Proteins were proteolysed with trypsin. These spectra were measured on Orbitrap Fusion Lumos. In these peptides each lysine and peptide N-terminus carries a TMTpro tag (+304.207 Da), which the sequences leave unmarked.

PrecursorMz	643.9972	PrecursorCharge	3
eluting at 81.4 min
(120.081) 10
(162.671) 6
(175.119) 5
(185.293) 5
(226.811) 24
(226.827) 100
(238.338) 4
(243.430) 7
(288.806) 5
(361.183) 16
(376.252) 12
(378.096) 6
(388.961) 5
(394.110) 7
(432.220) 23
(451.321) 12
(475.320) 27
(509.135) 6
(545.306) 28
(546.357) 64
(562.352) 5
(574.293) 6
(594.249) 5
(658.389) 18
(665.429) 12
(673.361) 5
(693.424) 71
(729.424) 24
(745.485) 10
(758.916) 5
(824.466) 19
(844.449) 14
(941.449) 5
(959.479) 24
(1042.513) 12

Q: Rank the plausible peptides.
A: AVAFMM[Oxidation]DDALLAGER [very strong, 98%]

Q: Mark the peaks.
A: 120.081 (immonium F) | 175.119 (y1) | 361.183 (y3) | 376.252 (b1) | 378.096 (int. M[Oxidation]DD) | 394.110 (int. MM[Oxidation]D) | 432.220 (y4) | 475.320 (b2) | 509.135 (int. MM[Oxidation]DD) | 545.306 (y5) | 546.357 (b3) | 658.389 (y6) | 665.429 (a4) | 693.424 (b4) | 729.424 (y7) | 824.466 (b5) | 844.449 (y8) | 959.479 (y9) | 1042.513 (y10-64)